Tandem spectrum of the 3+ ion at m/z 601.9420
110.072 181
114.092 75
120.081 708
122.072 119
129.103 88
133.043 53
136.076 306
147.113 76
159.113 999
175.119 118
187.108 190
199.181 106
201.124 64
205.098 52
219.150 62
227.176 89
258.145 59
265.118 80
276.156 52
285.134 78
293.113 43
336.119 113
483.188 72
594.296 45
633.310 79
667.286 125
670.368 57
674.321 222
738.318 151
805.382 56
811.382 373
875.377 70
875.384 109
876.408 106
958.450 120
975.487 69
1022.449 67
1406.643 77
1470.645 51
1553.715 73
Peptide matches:
* SVFGYDLFHAGSM[+15.9949]NSR (90%)
Modifications: oxidation on M13
Molecular formula: C79H114N22O25S
Theoretical neutral mass: 1802.8046 Da
Precursor mass error: -0.2 ppm
Explained intensity: 74%
Precursor neutral mass: 1802.804 Da
Peptide ends: one end was not made by the enzyme
Order not fixed by the main ion series: S1-V2, G4-L7, G11-S15
Ions assigned: 110.072 [Imm-H], 120.081 [Imm-F], 136.076 [Imm-Y], 159.113 [a2], 175.119 [y1], 187.108 [b2], 205.098 [int FG], 285.134 [int FH], 336.119 [int GYD], 483.188 [int FGYD], 667.286 [y6], 674.321 [y7-CH4SO], 738.318 [y7], 811.382 [y8-CH4SO], 875.377 [y8], 958.450 [y9-CH4SO], 1022.449 [y9], 1406.643 [y13-CH4SO], 1470.645 [y13], 1553.715 [y14-CH4SO]

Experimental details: The study covers Spodoptera frugiperda and Trichoplusia ni. Sample conditions: strain: Sf21; material: cells; extract: tryptic peptides, high pH reversed-phase prefractionated; method: MaxQuant Andromeda peak list, HCD FTMS. Cleavage enzyme: trypsin. Fragment m/z values are singly charged equivalents where a charge could be assigned, and as recorded otherwise.